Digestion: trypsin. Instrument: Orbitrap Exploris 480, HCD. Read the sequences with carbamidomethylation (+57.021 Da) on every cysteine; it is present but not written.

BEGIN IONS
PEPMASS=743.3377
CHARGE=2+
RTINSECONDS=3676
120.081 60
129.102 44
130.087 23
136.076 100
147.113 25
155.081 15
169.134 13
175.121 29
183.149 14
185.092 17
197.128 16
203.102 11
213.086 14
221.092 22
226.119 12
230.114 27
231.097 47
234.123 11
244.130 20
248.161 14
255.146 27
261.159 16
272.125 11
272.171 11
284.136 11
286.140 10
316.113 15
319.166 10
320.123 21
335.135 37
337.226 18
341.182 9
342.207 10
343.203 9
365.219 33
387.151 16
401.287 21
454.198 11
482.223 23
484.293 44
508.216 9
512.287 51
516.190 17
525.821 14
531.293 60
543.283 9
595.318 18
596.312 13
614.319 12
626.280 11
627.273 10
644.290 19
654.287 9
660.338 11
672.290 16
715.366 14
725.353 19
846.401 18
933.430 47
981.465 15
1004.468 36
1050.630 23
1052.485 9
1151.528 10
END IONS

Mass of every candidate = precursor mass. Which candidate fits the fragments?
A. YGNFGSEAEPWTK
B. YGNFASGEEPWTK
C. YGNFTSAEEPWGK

Answer B: YGNFASGEEPWTK.

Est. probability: 99%
Assigned peaks: 136.076 (Y immonium), 531.293 (y4), 120.081 (F immonium), 933.430 (y8), 129.102 (y1-H2O), 335.135 (b3), 1004.468 (y9), 147.113 (y1), 130.087 (y1-NH3), 221.092 (b2), 846.401 (y7), 316.113 (int(GEE)), 248.161 (y2), 660.338 (y5), 1151.528 (y10)